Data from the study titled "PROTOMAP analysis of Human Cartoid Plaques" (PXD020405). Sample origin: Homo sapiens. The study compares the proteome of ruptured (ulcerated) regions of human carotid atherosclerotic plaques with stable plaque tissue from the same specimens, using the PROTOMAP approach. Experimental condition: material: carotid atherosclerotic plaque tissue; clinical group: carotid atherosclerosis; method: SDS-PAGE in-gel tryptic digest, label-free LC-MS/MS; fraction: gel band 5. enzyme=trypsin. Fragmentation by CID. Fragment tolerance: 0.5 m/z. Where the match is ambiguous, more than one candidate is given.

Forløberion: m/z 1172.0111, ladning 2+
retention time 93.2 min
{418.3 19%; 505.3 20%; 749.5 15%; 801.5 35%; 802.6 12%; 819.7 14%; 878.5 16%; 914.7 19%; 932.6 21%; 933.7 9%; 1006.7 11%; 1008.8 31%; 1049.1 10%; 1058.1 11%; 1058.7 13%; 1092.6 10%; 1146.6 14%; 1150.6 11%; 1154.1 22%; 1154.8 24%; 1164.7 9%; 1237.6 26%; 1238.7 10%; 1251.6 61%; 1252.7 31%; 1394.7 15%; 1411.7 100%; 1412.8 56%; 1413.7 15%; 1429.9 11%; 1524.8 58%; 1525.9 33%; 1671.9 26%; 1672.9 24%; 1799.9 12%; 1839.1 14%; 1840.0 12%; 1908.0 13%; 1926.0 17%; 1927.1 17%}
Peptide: EVVTDQFLC(cam)SGTQEDESPC(pam)K, 75%; else something else, 25%
Marked peaks:
* 1411.7 = y12
* 1251.6 = y11
* 1524.8 = y13
* 1412.8 = y12 13C
* 801.5 = b7-H2O
* 1525.9 = y13 13C
* 1008.8 = y17^2
* 1252.7 = y11 13C
* 1671.9 = y14
* 1672.9 = y14 13C
* 932.6 = b8
* 505.3 = y4
* 418.3 = y3
* 914.7 = b8-H2O
* 1926.0 = b17
* 1927.1 = b17 13C
* 878.5 = y7
* 1394.7 = y12-NH3
* 749.5 = y6
* 1146.6 = y10-H2O
* 819.7 = b7
* 1839.1 = b16
* 1908.0 = b17-H2O
* 1840.0 = b16 13C
* 1799.9 = y15
* 1058.1 = y18^2
* 1006.7 = y8
* 1092.6 = b9
* 1049.1 = y18-H2O^2
* 1164.7 = y10
* 933.7 = b8 13C